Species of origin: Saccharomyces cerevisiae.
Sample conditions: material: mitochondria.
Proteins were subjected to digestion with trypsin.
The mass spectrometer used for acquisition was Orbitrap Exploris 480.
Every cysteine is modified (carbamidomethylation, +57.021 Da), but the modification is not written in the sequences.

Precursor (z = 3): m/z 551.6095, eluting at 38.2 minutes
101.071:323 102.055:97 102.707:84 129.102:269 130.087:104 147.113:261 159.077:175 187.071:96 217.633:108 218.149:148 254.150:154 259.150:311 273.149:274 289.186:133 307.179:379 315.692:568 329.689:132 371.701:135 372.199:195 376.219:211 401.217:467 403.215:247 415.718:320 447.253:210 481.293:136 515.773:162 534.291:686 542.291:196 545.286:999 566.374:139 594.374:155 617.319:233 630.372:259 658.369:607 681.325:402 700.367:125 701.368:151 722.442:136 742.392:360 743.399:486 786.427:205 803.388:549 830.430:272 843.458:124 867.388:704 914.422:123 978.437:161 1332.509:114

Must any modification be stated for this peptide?
Yes, the peptide carries oxidation on M3 and oxidation on M9.

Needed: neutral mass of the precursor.
A neutral mass of 1651.807 Da follows from (m/z − 1.00728) × 3.

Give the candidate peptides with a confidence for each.
IRM[+15.9949]QLQGEM[+15.9949]SASAAK (prob. 99%)

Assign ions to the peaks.
101.07 = immonium Q, 102.06 = immonium E, 129.10 = y1-H2O, 130.09 = y1-NH3, 147.11 = y1, 159.08 = SA internal, 187.07 = GE internal, 218.15 = y2, 273.15 = b4++, 289.19 = y3, 329.69 = b5++, 376.22 = y4, 447.25 = y5, 534.29 = y6, 545.29 = b4, 594.37 = b5-CH4SO, 630.37 = a5, 658.37 = b5, 681.33 = y7, 786.43 = b6, 803.39 = y9-CH4SO, 843.46 = b7, 867.39 = y9

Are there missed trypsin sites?
The sequence shows 1: after R2.

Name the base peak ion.
At m/z 545.286 the ion is b4, which denotes the first 4 residues (IRMQ), charge 1+.

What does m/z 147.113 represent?
Peak at m/z 147.113, assigned y1: the last residue (K), charge 1+.

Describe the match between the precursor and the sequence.
By calculation the m/z is 551.6080, which means an error of +2.7 ppm.